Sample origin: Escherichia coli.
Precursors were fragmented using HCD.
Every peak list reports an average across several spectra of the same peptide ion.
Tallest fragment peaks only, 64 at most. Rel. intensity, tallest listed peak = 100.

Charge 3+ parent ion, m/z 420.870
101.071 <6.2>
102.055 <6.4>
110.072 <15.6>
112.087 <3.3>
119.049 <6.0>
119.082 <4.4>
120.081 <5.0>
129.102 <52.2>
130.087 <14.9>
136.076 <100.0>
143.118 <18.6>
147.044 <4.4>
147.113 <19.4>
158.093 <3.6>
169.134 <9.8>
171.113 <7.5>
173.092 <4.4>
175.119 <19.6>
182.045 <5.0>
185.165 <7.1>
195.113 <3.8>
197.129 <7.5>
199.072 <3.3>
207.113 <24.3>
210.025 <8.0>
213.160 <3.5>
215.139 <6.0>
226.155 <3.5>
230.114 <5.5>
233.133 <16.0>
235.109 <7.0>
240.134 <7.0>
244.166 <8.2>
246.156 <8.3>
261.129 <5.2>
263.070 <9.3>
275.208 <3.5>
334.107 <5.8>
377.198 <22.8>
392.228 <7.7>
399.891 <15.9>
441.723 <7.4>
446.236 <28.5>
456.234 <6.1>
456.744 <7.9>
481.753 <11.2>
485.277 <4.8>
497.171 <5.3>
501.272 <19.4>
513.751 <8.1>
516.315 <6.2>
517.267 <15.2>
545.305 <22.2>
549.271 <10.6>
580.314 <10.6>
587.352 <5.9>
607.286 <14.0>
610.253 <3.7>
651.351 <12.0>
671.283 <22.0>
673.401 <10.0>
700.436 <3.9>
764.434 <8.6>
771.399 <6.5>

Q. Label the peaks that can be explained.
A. {"y1-H2O": 129.102, "y1-NH3": 130.087, "Imm-Y": 136.076, "y1": 147.113, "a2": 207.113, "b2": 235.109, "y2": 275.208, "internal ADM[Oxidation]": 334.107, "y8²⁺": 456.234, "y9-CH4SO²⁺": 481.753, "b4": 497.171, "y9²⁺": 513.751, "y5-CH4SO": 516.315, "y10-CH4SO²⁺": 517.267, "y10²⁺": 549.271, "y5": 580.314, "y6-CH4SO": 587.352, "b5": 610.253, "y6": 651.351, "y7-CH4SO": 700.436, "y7": 764.434}

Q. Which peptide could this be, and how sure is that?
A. YADM[Oxidation]LAM[Oxidation]SAKK
P(correct): 0.99
Alternative assignments: none found

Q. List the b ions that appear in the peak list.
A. b2, b4 and b5.

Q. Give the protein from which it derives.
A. Tryptophanase (tnaA, P0A853), residues 260 to 270.

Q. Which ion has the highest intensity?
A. m/z 136.076 is Imm-Y: the immonium ion of tyrosine.

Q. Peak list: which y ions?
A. y1, y2, y5, y6, y7, y8, y9 and y10.